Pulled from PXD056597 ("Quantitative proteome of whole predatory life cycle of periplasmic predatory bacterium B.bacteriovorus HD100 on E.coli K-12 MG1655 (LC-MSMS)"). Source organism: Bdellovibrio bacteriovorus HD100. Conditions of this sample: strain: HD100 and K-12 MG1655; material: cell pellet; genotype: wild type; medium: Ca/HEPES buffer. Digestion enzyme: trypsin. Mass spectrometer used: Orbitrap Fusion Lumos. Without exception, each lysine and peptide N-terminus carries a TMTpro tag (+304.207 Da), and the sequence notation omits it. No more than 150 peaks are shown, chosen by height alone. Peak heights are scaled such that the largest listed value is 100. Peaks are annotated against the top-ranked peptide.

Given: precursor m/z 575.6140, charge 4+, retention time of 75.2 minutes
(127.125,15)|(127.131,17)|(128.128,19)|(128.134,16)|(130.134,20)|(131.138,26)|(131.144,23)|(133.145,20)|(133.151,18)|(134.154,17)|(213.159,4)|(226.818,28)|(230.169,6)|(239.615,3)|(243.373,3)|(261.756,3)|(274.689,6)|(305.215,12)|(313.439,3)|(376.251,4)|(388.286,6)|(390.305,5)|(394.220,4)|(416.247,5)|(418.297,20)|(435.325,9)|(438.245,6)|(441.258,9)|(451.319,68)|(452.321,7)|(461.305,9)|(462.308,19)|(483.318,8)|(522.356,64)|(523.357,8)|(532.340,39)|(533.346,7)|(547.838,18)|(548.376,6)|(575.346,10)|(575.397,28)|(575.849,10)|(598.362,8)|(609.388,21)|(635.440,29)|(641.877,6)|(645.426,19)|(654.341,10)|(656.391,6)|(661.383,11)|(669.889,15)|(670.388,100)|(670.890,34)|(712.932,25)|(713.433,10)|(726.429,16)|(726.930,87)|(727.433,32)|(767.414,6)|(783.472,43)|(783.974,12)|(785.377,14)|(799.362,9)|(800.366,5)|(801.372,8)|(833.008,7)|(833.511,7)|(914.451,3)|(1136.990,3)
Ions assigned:
reporter ion	127.125
reporter ion	127.131
reporter ion	128.128
reporter ion	128.134
reporter ion	130.134
reporter ion	131.138
reporter ion	131.144
reporter ion	133.145
reporter ion	133.151
reporter ion	134.154
internal-IV	213.159
cleaved tag	305.215
a1	390.305
b1	418.297
y1	451.319
y1 iso1	452.321
b3++	483.318
y2	522.356
y2 iso1	523.357
b4++	547.838
b5++	598.362
y3	635.440
b6++	641.877
b7-H2O++	661.383
b7++	670.388
b7++ iso1	670.890
b8++	726.930
b8++ iso1	727.433
b9++	783.472
b9++ iso1	783.974
b10++	833.008
b10++ iso1	833.511
Peptide call: LDKETSGIIVIAK (99%)
Modifications: only the fixed ones; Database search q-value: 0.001; Organism: Bdellovibrio bacteriovorus; Residues whose order the peaks leave open: D2-K3